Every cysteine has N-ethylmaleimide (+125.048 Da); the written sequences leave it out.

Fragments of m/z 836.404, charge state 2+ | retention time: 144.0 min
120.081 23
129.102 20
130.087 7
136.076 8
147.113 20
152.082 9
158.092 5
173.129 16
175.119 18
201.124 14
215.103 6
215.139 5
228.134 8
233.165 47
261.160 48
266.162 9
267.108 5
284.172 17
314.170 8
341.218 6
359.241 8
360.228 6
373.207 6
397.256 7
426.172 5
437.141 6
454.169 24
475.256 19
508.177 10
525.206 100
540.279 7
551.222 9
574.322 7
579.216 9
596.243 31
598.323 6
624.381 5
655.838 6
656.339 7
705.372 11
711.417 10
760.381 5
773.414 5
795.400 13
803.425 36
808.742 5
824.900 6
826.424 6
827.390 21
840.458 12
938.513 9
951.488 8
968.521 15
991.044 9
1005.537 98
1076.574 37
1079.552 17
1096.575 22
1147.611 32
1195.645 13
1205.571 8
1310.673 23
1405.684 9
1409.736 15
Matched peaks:
y1 +R	175.12
y3 +IA	359.24
y7	795.40
y9 +PI	1005.54
y10 +A	1076.57
y11 +A	1147.61
b4	454.17
b5 +A	525.21
b6 +A	596.24
y1-NH3	158.09
b4-NH3	437.14
b5-NH3	508.18
b6-NH3	579.22
a4	426.17
internal IS-CO	173.13
internal IS	201.12
immonium Y	136.08
Assignment: (-17.03)-QNNNAAAPISYADIAR
Match confidence: probable, 90%
PTMs: cyclisation to pyroglutamate on the N-terminus
Share of listed intensity explained: 43%
Source protein: Twenty-four, isoform B (tyf, Q9W4M7)
Location: 1154-1169
Species: Drosophila melanogaster
Observed mass: 1670.793 Da
Stretches of unproven order: Q1-N4, P8-I9, S10-D13, I14-A15
Likely also present: FIVDVQQESNLLHK [z=2] - y1 147.11, b2 261.16, y2 284.17, b3 360.23, y3 397.26, b4 475.26, b5 574.32, y5 624.38, y6 711.42, y7 840.46, y8 968.52, y9 1096.58, y10 1195.65, y11 1310.67, y12 1409.74

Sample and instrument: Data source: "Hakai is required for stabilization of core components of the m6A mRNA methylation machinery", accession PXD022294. In terms of species, the sample is from Drosophila melanogaster. Protein digestion was performed with trypsin. For these measurements the instrument was Q Exactive Plus and fragmentation was done by HCD.